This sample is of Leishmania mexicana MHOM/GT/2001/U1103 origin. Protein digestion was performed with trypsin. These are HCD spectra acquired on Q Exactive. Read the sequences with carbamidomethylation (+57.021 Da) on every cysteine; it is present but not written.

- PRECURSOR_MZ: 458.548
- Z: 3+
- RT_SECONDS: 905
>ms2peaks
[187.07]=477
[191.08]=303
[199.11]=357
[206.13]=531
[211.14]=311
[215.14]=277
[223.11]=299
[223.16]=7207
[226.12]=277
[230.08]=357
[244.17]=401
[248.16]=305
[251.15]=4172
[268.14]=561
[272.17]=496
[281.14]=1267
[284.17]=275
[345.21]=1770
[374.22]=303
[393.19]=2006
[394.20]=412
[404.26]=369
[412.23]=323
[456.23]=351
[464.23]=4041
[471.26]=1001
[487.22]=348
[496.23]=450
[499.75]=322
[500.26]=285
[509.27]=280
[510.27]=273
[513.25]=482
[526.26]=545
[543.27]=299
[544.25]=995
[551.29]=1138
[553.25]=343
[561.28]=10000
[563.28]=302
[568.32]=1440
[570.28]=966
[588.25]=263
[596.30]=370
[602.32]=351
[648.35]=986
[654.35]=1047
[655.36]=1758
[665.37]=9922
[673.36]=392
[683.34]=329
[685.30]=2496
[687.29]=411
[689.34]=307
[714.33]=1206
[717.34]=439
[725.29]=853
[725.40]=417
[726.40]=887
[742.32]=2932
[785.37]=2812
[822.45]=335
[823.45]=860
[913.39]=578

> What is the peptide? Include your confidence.
QRGGGGGDGAPASMR
Estimated confidence: very strong

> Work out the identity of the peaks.
561.28 = y5; 464.23 = y4; 742.32 = b9; 685.30 = b8; 393.19 = y3; 281.14 = y5^2+; 714.33 = a9; 544.25 = y5-NH3; 570.28 = b7; 725.29 = b9-NH3; 268.14 = b2-NH3; 513.25 = b6; 496.23 = b6-NH3; 230.08 = GGD internal; 456.23 = b5; 553.25 = b7-NH3; 689.34 = y7; 543.27 = y5-H2O; 226.12 = GAP internal

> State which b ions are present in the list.
b5, b6, b7, b8 and b9.